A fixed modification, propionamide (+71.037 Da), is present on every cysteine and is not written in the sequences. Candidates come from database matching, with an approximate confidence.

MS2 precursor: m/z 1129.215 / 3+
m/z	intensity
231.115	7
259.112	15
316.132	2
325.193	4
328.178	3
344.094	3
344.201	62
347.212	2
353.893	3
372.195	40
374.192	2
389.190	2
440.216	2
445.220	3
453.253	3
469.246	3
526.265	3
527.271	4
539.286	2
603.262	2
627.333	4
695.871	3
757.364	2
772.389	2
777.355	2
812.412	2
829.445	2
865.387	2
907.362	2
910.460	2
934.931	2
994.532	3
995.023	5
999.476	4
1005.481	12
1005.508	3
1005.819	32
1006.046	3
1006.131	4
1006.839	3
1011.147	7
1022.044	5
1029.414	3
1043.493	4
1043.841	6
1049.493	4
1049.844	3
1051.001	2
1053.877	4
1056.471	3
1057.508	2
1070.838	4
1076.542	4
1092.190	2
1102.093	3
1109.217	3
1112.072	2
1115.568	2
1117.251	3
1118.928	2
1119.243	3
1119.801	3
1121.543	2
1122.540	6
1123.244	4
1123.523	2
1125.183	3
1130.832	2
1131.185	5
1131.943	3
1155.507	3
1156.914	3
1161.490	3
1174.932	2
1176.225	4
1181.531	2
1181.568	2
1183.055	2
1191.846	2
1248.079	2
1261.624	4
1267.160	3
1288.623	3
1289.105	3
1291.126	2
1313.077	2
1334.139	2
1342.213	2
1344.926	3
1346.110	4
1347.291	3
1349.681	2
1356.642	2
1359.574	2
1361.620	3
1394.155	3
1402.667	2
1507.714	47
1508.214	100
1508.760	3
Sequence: no confident match

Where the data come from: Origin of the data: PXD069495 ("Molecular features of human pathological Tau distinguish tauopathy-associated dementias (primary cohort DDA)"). Organism of origin: Homo sapiens. Recorded for this sample: material: cerebral cortex; clinical group: chronic traumatic encephalopathy; extract: sarkosyl-insoluble fraction. Protease: trypsin. The mass spectrometer was timsTOF Pro.